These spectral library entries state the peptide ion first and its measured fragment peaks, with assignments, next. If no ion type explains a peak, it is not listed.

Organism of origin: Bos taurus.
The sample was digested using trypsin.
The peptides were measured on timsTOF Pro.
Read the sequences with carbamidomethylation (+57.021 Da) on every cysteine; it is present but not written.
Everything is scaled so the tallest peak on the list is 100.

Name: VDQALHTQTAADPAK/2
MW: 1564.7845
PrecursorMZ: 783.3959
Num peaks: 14
315.204 3 y(3)
343.165 2 b(3)
414.196 3 b(4)
520.256 2 y(10) 2+
527.279 3 b(5)
676.343 1 y(13) 2+
765.386 2 b(7)
801.399 2 y(8)
902.458 2 y(9)
1039.515 8 y(10)
1152.608 6 y(11)
1251.584 3 b(12)
1333.664 5 y(13)-H2O
1565.784 100 p
Reliability: 99%

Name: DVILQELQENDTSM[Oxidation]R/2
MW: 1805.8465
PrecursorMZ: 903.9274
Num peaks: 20
409.180 34 y(3)
441.268 13 b(4)
625.262 10 y(5)
683.792 14 y(11) 2+
684.297 15 y(11) 2+ M+1
698.373 10 b(6)
739.293 25 y(6)
740.345 15 y(12) 2+
811.453 13 b(7)
868.335 22 y(7)
895.419 14 p-NH3 2+
895.917 17 p-NH3 2+ M+1
939.515 8 b(8)
996.401 100 y(8)
1051.521 7 b(9)-NH3
1109.482 19 y(9)
1238.526 11 y(10)
1348.559 12 y(11)-H2O
1349.580 9 y(11)-NH3
1366.618 13 y(11)
Reliability: 99%

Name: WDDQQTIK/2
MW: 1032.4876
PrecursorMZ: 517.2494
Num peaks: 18
260.194 9 y(2)
343.228 9 y(3)-H2O
361.244 19 y(3)
372.148 3 internal DQQ
417.138 6 b(3)
489.299 9 y(4)
508.732 15 p-NH3 2+
528.166 17 b(4)-NH3
545.193 9 b(4)
600.339 17 y(5)-NH3
617.352 15 y(5)
656.234 9 b(5)-NH3
714.365 4 y(6)-H2O
715.356 7 y(6)-NH3
732.383 72 y(6)
757.270 7 b(6)-NH3
847.410 100 y(7)
869.375 4 b(7)-H2O
Reliability: 99%

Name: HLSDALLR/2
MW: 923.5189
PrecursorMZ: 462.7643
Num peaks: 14
223.157 2 a(2)
274.101 5 internal SDA
300.152 3 internal DAL
320.168 2 b(3)-H2O
384.261 4 y(3)-NH3
401.284 5 y(3)
472.321 14 y(4)
524.242 3 b(5)
587.349 13 y(5)
637.328 6 b(6)
656.371 2 y(6)-H2O
674.378 100 y(6)
769.451 1 y(7)-H2O
787.463 82 y(7)
Reliability: 99%